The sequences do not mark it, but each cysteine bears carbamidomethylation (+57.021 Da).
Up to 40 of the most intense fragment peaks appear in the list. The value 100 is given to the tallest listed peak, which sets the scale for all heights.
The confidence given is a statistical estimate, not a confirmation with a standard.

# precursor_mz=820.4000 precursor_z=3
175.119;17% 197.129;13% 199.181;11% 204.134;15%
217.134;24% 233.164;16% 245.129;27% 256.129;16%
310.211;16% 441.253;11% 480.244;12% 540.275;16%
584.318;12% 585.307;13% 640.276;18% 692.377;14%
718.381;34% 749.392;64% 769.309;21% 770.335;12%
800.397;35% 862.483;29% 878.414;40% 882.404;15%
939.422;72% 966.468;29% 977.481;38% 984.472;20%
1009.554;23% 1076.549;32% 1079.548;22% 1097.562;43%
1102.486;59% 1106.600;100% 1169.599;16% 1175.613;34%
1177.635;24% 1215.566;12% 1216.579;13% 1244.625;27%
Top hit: VSLHFSEPSIFLYGLECFEGK (0.99)
Elemental formula: C115H167N25O33S; Calculated mass: 2458.1879 Da; Mass error: -3.9 ppm; Explained intensity: 41%; Cleavages seen: 12 of 20; Protein match: Beta/gamma crystallin domain-containing protein 2 (CRYBG2, Q8N1P7); Location: 1436-1456; Measured neutral mass: 2458.178 Da
Assigned peaks: 204.13 y2 | 480.24 y4 | 640.28 y5 | 769.31 y6 | 882.40 y7 | 939.42 y8 | 1102.49 y9 | 1215.57 y10 | 584.32 b5 | 800.40 b7 | 984.47 b9 | 1097.56 b10 | 1244.63 b11 | 966.47 b9-H2O | 1079.55 b10-H2O | 540.28 b10-H2O²⁺ | 1216.58 y10+i

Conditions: Organism(s): Homo sapiens. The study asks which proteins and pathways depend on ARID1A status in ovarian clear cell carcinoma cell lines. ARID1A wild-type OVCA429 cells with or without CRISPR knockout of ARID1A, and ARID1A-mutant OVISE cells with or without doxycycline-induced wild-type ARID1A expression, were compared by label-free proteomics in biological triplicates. Sample details: strain: OVISE; material: cultured cells; genotype: ARID1A mutant with tet-inducible wild-type ARID1A; treatment: doxycycline (ARID1A induction); dose: 1 µg/ml; time: 96 h; medium: RPMI 1640 with 10% fetal calf serum. The sample was digested using trypsin. Fragmentation was carried out by HCD.